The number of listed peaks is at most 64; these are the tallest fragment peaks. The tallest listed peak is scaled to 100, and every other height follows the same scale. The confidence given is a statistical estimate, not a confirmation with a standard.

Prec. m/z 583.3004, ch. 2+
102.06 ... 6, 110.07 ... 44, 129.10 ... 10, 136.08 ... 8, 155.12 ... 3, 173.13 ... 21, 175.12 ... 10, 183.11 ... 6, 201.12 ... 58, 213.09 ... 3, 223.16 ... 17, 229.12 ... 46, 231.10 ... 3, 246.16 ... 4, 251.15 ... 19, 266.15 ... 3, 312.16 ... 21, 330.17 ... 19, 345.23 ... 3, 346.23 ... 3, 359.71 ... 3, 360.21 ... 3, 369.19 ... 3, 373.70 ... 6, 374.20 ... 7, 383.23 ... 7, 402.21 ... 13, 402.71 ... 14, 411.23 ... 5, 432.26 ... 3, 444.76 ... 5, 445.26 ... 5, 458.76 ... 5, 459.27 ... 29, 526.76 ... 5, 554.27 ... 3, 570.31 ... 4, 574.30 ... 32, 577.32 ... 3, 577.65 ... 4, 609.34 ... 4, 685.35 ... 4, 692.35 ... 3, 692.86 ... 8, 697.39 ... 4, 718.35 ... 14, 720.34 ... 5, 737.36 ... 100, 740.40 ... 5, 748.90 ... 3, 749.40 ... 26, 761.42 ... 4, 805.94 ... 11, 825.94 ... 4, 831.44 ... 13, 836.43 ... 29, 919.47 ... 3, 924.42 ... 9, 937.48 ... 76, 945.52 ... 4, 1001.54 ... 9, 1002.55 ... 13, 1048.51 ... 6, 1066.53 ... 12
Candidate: VETVYDNVAR - 0.99
Formula: C50H80N14O18 | Theoretical neutral mass: 1164.5775 Da | Explained intensity: 58% | Backbone bonds with an ion: 9 of 9 | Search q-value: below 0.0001 | Protein match: Leucine dehydrogenase (DEACI_2530, A0A8S0WGR4) | Residues: 310-319 | Protein's organism: Acididesulfobacillus acetoxydans | Measured neutral mass: 1164.586 Da | Order not shown by the fragments: none
Peak assignments: [(102.06, "immonium E"), (136.08, "immonium Y"), (175.12, "y1"), (201.12, "a2"), (213.09, "int(ET-H2O)"), (229.12, "b2"), (231.10, "int(ET)"), (246.16, "y2"), (312.16, "b3-H2O"), (330.17, "b3"), (345.23, "y3"), (369.19, "y6²⁺"), (411.23, "b4-H2O"), (459.27, "y4"), (574.30, "y5"), (720.34, "y6-NH3"), (737.36, "y6"), (836.43, "y7"), (919.47, "y8-H2O"), (937.48, "y8"), (1048.51, "y9-H2O"), (1066.53, "y9")]
Probably mixed in: HLLGTSHGLLGNDREK [z=3] - b2 251.15, b6 609.34, y6 718.35, y7 831.44, y9 1001.54

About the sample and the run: The sample is from Acididesulfobacillus acetoxydans. Experimental condition: strain: DSM 29876; material: cells; medium: anoxic basal medium with glycerol and yeast extract; time: mid-exponential phase; treatment: nitrate as electron acceptor (20 mM nitrate). enzyme=trypsin. Instrument: Orbitrap Exploris 480; fragmentation: HCD.